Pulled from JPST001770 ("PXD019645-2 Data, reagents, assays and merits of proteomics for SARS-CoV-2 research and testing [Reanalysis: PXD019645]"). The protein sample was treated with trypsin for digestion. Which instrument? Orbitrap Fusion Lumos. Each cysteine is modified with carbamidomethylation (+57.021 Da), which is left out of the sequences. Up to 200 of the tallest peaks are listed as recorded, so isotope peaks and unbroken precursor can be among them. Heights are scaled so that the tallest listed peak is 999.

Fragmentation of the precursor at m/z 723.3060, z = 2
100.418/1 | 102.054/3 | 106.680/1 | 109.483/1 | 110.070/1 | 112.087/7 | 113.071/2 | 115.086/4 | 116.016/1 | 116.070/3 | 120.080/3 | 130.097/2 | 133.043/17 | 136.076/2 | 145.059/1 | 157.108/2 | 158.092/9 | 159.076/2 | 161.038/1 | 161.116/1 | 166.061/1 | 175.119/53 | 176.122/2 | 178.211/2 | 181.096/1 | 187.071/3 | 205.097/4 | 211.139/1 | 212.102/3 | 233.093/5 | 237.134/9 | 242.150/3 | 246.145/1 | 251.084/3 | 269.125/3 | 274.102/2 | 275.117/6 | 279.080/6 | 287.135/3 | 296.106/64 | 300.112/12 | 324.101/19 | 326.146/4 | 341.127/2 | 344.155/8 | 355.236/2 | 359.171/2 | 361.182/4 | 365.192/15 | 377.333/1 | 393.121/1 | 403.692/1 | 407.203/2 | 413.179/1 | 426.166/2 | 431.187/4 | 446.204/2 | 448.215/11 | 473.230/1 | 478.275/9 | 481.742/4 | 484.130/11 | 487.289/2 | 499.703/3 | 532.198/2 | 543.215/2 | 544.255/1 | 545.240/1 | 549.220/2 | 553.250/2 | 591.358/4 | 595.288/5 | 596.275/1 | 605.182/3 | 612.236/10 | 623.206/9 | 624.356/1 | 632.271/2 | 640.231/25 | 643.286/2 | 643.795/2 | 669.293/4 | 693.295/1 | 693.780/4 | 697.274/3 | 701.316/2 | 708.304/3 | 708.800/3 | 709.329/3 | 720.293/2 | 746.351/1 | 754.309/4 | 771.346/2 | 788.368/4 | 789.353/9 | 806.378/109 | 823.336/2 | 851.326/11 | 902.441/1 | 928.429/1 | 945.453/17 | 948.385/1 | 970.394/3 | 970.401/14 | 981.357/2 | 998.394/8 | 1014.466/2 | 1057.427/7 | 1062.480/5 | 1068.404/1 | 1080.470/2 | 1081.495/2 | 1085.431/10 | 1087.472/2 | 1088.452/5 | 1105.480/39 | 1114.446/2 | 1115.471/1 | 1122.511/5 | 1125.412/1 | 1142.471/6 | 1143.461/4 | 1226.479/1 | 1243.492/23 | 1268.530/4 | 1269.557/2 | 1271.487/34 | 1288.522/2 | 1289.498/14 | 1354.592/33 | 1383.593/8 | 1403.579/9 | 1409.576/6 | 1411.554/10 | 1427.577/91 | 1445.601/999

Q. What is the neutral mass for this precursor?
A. Multiplying (m/z − 1.00728) by 2 gives a neutral mass of 1444.597 Da.

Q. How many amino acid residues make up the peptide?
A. Its length is 11 residues.

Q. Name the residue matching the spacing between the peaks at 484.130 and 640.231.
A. The gap equals 156.101 and corresponds to arginine (R), which has a residue mass of 156.101.

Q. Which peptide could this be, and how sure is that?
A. CYCRPNFSGER
Conf.: very strong

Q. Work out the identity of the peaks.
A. 102.054 (E immonium) | 112.087 (R-17 immonium) | 120.080 (F immonium) | 133.043 (a1) | 136.076 (Y immonium) | 157.108 (y1-18) | 158.092 (y1-17) | 175.119 (y1) | 176.122 (y1 M+1) | 274.102 (internal-SGE) | 287.135 (y2-17) | 296.106 (a2) | 324.101 (b2) | 344.155 (y3-17) | 359.171 (internal-PNF) | 361.182 (y3) | 403.692 (y7(2+)) | 426.166 (b6(2+)) | 431.187 (y4-17) | 446.204 (internal-PNFS) | 448.215 (y4) | 473.230 (y8-17(2+)) | 481.742 (y8(2+)) | 484.130 (b3) | 499.703 (b7(2+)) | 543.215 (b8(2+)) | 553.250 (y9-17(2+)) | 595.288 (y5) | 612.236 (a4) | 623.206 (b4-17) | 632.271 (internal-PNFSGE) | 640.231 (b4) | 643.286 (y10(2+)) | 709.329 (y6) | 788.368 (y7-18) | 789.353 (y7-17) | 806.378 (y7) | 823.336 (a6) | 851.326 (b6) | 945.453 (y8-17) | 970.401 (a7) | 998.394 (b7) | 1057.427 (a8) | 1068.404 (b8-17) | 1085.431 (b8) | 1105.480 (y9-17) | 1122.511 (y9) | 1125.412 (b9-17) | 1243.492 (a10) | 1271.487 (b10) | 1445.601 (p)

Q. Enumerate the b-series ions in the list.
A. b2, b3, b4, b6, b7, b8 and b10.

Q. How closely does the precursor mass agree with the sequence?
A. Calculation gives m/z 723.3061, hence an error of -0.1 ppm.

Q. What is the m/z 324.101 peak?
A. m/z 324.101 = b2; the first 2 residues (CY), charge 1+.